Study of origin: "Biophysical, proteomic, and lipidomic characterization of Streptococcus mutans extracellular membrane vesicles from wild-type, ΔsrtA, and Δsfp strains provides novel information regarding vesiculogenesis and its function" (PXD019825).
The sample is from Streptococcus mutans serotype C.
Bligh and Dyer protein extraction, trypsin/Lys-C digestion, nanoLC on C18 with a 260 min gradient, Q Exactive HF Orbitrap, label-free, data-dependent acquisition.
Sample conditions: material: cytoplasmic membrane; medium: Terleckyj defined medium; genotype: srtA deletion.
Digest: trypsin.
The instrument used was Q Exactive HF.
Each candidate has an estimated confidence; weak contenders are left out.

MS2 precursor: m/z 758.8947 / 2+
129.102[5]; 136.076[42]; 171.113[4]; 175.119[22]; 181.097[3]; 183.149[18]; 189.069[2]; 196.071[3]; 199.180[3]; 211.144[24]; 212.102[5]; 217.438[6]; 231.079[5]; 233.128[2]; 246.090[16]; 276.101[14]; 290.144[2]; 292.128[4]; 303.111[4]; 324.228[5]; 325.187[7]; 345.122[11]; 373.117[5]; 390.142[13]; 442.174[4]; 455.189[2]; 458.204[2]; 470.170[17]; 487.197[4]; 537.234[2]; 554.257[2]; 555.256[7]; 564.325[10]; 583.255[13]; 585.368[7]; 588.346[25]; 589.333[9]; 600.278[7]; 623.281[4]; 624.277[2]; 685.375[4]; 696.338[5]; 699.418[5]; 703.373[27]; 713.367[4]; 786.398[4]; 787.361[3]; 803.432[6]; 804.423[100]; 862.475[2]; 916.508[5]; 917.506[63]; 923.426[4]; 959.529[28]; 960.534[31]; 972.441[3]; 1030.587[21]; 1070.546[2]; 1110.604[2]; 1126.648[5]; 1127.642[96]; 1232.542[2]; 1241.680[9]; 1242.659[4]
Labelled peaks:
ion	m/z
y1	175.119
y2	290.144
y5	589.333
y6	703.373
y7	804.423
y8	917.506
y9	1030.587
y10	1127.642
y10^2+	564.325
y11	1241.680
b3	276.101
b4	390.142
b5	487.197
b6	600.278
b7	713.367
y10-NH3	1110.604
b4-NH3	373.117
b5-NH3	470.170
b6-NH3	583.255
b7-NH3	696.338
a7	685.375
internal-PL-CO	183.149
internal-GM	189.069
internal-PL	211.144
internal-NP	212.102
internal-MN	246.090
internal-GMN	303.111
internal-PLI	324.228
internal-NPL	325.187
Matches:
- SGMNPLITNSLVN[+0.9840]R (likely, 80%)
- SGMNPLITN[+0.9840]SLVNR (unlikely, 15%)
Observed mass: 1515.775 Da